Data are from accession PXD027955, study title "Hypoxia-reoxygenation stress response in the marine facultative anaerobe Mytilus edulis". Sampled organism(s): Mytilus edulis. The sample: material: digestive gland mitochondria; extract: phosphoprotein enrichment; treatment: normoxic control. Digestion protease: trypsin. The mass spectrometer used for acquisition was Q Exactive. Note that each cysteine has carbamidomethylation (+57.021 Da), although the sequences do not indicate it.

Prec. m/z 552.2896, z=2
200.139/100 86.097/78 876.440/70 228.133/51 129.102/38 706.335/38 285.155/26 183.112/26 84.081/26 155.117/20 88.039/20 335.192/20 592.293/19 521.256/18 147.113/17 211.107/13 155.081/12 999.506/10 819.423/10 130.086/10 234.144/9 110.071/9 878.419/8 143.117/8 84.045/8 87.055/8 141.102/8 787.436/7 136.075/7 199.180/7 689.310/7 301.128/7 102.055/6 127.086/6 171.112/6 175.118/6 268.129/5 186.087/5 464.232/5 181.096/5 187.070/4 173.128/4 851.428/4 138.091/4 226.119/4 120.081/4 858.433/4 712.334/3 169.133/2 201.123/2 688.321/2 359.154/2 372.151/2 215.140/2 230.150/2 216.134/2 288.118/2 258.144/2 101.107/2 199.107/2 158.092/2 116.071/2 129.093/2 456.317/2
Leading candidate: NLGINAGETSK
Reliability: secure, 99%
PTMs: none | Theoretical neutral mass: 1102.5619 Da | Backbone bonds with an ion: 9 of 10 | Protein's organism: Mytilus edulis | Precursor neutral mass: 1102.565 Da | Residues the ladder does not order: N1-L2
Fragment assignments:
- 84.045: immonium E-H2O
- 84.081: immonium K-NH3
- 86.097: immonium L/I
- 87.055: a1
- 101.107: immonium K
- 102.055: immonium E
- 129.102: y1-H2O
- 130.086: y1-NH3
- 143.117: internal LG-CO
- 147.113: y1
- 158.092: internal NA-CO
- 171.112: internal LG
- 186.087: internal NA
- 187.070: internal GE
- 200.139: a2
- 211.107: b2-NH3
- 216.134: y2-H2O
- 228.133: b2
- 234.144: y2
- 268.129: b3-NH3
- 285.155: b3
- 288.118: internal GET
- 335.192: y3
- 359.154: internal AGET
- 372.151: internal NAGE
- 464.232: y4
- 521.256: y5
- 592.293: y6
- 688.321: y7-H2O
- 689.310: y7-NH3
- 706.335: y7
- 819.423: y8
- 858.433: y9-H2O
- 876.440: y9